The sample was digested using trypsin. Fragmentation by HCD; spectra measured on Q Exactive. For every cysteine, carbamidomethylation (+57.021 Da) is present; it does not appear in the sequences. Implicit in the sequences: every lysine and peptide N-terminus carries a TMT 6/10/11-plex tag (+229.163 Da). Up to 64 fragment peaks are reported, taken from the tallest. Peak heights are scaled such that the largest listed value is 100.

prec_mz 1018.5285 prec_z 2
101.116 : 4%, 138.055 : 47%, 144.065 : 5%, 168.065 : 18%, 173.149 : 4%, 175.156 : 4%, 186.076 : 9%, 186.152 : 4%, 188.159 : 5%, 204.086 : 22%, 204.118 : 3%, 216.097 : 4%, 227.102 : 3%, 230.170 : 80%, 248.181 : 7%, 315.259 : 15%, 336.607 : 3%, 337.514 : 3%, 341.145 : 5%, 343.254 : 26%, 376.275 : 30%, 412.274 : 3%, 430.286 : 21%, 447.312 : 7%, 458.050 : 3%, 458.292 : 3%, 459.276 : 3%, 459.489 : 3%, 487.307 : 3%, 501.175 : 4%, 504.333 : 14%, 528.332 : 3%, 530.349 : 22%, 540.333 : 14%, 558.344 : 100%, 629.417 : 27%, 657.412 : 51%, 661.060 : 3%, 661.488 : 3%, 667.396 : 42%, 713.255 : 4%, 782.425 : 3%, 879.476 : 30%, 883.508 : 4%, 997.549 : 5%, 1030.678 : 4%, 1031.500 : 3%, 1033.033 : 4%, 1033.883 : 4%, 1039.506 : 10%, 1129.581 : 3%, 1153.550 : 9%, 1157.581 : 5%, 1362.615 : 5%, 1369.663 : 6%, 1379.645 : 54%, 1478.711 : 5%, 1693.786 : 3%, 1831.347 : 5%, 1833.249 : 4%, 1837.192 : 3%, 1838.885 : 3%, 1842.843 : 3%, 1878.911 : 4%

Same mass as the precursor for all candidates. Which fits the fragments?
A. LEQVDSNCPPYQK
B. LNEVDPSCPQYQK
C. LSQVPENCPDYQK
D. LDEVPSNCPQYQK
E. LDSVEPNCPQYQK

LSQVPENCPDYQK, choice C.

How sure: confident
What each peak is: 558.344: b3 | 230.170: tag ion | 1379.645: y9 | 657.412: b4 | 667.396: y3 | 879.476: y5 | 376.275: y1 | 629.417: a4 | 343.254: b1 | 530.349: a3 | 430.286: b2 | 315.259: a1 | 540.333: b3-H2O | 504.333: y2 | 1039.506: y6 | 1153.550: y7 | 1369.663: b10 | 1478.711: y10 | 341.145: int(PEN) | 1362.615: y9-NH3 | 997.549: b7 | 1157.581: b8 | 501.175: int(PENC) | 883.508: b6 | 216.097: int(SQ) | 713.255: int(PENCPD) | 227.102: int(PE) | 1129.581: a8 | 412.274: b2-H2O | 782.425: y4 | 487.307: y2-NH3